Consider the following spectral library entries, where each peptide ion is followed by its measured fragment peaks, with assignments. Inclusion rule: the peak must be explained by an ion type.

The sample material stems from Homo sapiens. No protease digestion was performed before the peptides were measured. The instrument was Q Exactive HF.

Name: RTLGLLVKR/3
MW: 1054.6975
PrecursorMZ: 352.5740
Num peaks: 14
74.061 71 immonium T
84.081 121 immonium K-NH3
86.097 999 immonium L/I
112.087 90 immonium R-NH3
157.107 44 y1-H2O
175.119 326 y1
258.185 49 y4^2
286.185 46 y2-NH3
303.216 129 y2
402.282 230 y3
428.261 294 b4
513.353 121 a5
515.365 163 y4
541.345 235 b5
P(correct): 0.98